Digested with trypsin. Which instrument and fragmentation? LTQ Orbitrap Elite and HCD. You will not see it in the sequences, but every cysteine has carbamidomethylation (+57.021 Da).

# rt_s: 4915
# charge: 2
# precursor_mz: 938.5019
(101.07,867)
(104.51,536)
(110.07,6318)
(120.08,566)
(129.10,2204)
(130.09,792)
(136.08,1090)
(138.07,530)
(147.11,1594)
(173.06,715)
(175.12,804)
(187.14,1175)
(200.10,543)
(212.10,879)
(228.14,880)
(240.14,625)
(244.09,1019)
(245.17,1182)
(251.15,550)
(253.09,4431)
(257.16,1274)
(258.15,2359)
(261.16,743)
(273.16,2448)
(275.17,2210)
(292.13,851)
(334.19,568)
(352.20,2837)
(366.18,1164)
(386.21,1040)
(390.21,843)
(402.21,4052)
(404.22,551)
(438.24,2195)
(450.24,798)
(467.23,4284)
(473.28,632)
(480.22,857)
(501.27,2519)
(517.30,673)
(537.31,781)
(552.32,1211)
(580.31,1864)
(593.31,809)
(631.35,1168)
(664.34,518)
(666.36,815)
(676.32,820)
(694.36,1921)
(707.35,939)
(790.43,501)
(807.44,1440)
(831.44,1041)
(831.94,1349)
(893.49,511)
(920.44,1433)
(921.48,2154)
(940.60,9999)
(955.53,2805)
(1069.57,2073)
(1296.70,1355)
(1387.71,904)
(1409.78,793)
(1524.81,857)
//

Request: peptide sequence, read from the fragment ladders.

Precursor m/z = 938.5019, charge = 2+, neutral mass = 1874.989 Da.

y-ion ladder, read starting at the C-terminus, from H2O plus a proton (19.018):
y1 147.11: +128.09 = K
y2 275.17: +128.06 = Q
y3 404.22: +129.05 = E
y4 517.30: +113.08 = L/I
y5 631.35: +114.05 = N
y ion 955.53: +324.18 = residues not identified by this step
y ion 1069.57: +114.04 = N
y ion 1296.70: +227.13 = a gap that may be A + R, or L/I + N, or Q + V (this step gives no order)
y ion 1409.78: +113.08 = L/I
y ion 1524.81: +115.03 = D
What remains between the final y ion and the whole peptide (MH+)? 351.19 = residues not identified by this step

Series: b; read from: N-terminus; start: a proton (1.007):
b ion 352.20: +351.19 = residues not identified by this step
b ion 467.23: +115.03 = D
b ion 580.31: +113.08 = L/I
b ion 694.36: +114.05 = N
b ion 807.44: +113.08 = L/I
b ion 921.48: +114.04 = N

So far the sequence reads <351.19>DLNLN<324.18>NLEQK, with masses in place of the unread parts. Mass does not tell L from I, so L stands for either.

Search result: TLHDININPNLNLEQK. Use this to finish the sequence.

TLH weighs 351.191, for the gap of 351.19.
PNL weighs 324.180, for the gap of 324.18.
Calculated mass 1874.985 Da; observed 1874.989 Da.

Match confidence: very high
Assignments: 147.11: y1+, 275.17: y2+, 404.22: y3+, 517.30: y4+, 631.35: y5+, 955.53: y8+, 1069.57: y9+, 1296.70: y11+, 1409.78: y12+, 1524.81: y13+, 831.44: y14++, 352.20: b3+, 467.23: b4+, 580.31: b5+, 694.36: b6+, 807.44: b7+, 921.48: b8+, 129.10: y1-H2O+, 130.09: y1-NH3+, 257.16: y2-H2O+, 258.15: y2-NH3+, 386.21: y3-H2O+, 334.19: b3-H2O+, 187.14: a2+, 552.32: a5+, 893.49: a8+, 212.10: int(NP), 228.14: int(IN), 251.15: int(LH), 253.09: int(HD), 366.18: int(LHD), 480.22: int(HDIN), 101.07: immonium Q, 110.07: immonium H, 831.94: y14++ isotope